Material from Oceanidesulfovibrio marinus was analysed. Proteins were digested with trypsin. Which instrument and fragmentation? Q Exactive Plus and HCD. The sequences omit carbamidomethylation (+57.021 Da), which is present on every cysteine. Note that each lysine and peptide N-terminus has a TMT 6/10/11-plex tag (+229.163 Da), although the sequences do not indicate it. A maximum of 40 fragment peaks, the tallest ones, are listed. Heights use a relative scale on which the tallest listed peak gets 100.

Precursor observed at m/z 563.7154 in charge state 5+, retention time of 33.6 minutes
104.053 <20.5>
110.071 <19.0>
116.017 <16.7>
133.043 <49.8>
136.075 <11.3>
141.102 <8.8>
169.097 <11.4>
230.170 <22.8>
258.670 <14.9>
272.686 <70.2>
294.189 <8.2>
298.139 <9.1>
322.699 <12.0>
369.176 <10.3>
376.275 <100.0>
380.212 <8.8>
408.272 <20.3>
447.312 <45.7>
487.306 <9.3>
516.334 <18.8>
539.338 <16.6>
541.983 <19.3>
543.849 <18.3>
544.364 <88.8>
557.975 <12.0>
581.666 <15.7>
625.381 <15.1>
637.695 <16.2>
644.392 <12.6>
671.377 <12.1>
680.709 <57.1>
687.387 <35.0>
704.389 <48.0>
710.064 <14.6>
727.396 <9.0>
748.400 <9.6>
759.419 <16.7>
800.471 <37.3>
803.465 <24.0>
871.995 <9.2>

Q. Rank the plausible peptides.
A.
1. KLDASIYLQDHPAEACPAK | 0.99

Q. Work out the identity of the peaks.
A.
imm(H) 110.07
imm(C(cam)) 133.04
imm(Y) 136.08
internal PA-CO 141.10
internal PA 169.10
whole tag 230.17
y3(2+) 272.69
internal PAE 298.14
internal PAEA 369.18
y1 376.28
b3(2+) 408.27
y2 447.31
b5(2+) 487.31
b6(2+) 543.85
y3 544.36
b11(3+) 581.67
b7(2+) 625.38
b13(3+) 637.70
b14(3+) 680.71
y4 704.39
b10(2+) 803.47
b11(2+) 872.00

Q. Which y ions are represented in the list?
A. y1, y2, y3 and y4.